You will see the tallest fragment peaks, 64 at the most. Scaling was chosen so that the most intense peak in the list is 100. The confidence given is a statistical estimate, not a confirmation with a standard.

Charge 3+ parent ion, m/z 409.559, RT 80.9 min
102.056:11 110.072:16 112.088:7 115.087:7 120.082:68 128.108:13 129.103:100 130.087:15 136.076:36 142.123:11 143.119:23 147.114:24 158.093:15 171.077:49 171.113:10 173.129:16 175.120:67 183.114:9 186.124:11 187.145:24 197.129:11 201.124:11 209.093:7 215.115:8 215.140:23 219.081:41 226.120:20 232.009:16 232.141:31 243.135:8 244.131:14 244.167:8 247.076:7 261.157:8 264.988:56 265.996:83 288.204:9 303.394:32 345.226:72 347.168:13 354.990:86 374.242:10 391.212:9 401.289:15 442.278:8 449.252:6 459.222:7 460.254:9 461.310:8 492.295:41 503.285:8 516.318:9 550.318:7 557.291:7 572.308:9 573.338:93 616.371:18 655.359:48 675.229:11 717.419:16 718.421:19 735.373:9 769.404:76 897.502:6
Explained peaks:
ion	m/z
y1	175.120
y2	232.141
y3	345.226
y4	492.295
y5	655.359
y6	769.404
y7	897.502
y7(2+)	449.252
y9(2+)	557.291
b2	215.140
b5	572.308
b6	735.373
y1-NH3	158.093
y2-NH3	215.115
b2-H2O	197.129
a2	187.145
internal TDKN	459.222
imm R-NH3	112.088
imm F	120.082
imm Y	136.076
Leading candidate: LTDKNYFLGR (very high, 99%)
Elemental formula: C56H87N15O16 | Monoisotopic mass: 1225.6455 Da | Explained intensity: 37% | Backbone bonds with an ion: 9 of 9 | Observed mass: 1225.655 Da | Residues whose order the peaks leave open: none

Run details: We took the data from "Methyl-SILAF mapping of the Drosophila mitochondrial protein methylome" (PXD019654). Sample from Drosophila melanogaster. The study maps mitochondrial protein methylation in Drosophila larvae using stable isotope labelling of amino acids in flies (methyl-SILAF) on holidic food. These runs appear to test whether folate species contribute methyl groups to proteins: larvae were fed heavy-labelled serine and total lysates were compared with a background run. Cleavage enzyme: trypsin. These are HCD spectra.